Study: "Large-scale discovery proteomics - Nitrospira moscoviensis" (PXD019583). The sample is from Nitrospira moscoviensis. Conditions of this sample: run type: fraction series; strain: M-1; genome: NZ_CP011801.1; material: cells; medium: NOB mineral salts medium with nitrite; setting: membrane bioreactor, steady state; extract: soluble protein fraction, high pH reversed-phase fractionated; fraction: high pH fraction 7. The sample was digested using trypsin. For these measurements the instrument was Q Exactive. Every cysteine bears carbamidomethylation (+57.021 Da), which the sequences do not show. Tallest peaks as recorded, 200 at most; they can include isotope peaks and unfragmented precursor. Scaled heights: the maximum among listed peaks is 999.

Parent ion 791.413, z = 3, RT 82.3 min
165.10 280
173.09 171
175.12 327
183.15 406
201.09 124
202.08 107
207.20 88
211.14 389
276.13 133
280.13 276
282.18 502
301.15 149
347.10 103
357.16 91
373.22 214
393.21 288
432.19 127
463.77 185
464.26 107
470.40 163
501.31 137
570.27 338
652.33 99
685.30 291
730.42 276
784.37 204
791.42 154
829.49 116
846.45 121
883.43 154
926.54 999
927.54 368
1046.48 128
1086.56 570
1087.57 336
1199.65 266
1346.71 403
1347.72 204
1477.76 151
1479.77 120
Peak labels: 175.12 [y_1], 373.22 [y_3], 501.31 [y_4], 730.42 [y_6], 829.49 [y_7], 926.54 [y_8], 463.77 [y_8++], 1086.56 [y_9], 1199.65 [y_10], 1346.71 [y_11], 1477.76 [y_12], 201.09 [b_2], 280.13 [b_3-H2O], 393.21 [b_4-H2O], 173.09 [a_2], 791.42 [parent+++], 183.15 [int(PL-CO)], 202.08 [int(SN)], 211.14 [int(PL)], 282.18 [int(APL)], 301.15 [int(SNV)], 357.16 [int(CPV)], 432.19 [int(SNVM)], 927.54 [y_8 M+1], 1087.57 [y_9 M+1], 1347.72 [y_11 M+1]
Suggested sequence: EAPLAISNVMFLCPVTQKPTR
Confidence in the match: strong
Formula: C105H174N28O30S2
Calculated monoisotopic mass: 2371.2392 Da
Explained intensity: 76%
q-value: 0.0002
Protein: Large ribosomal subunit protein uL24 (rplX, A0A0K2G9M7)
Position in protein: 70-90
Measured neutral mass: 2371.217 Da